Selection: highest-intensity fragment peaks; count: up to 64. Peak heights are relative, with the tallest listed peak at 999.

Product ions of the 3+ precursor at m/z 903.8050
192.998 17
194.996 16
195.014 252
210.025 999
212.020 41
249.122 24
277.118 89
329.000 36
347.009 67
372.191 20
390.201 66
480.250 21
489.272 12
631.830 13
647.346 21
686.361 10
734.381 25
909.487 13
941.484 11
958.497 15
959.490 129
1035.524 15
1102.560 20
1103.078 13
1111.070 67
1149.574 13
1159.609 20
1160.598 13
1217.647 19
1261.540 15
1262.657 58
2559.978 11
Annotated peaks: y5 647.346, y6 +S 734.381, y8 +PQ 959.490, y8²⁺ 480.250, y10 +SL 1159.609, y19²⁺ 1111.070, y20²⁺ +V 1160.598, b2 +EF 277.118, b3 +L 390.201, b4 +V 489.272, b8 958.497, y19-NH3²⁺ 1102.560, b3-H2O 372.191, a2 249.122
Best candidate: EFLVPSREPGKFYSLPQSPQQFK
Chance of being right: 90%
Mods: none
Molecular formula: C127H189N31O35
Calculated mass: 2708.3962 Da
Precursor mass error: -1.1 ppm
Bonds covered: 8 of 22
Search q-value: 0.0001
Measured neutral mass: 2708.393 Da

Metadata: Species in the dataset: Homo sapiens and Mus musculus. The peptides come from proteins digested with trypsin. Instrument of acquisition: Q Exactive.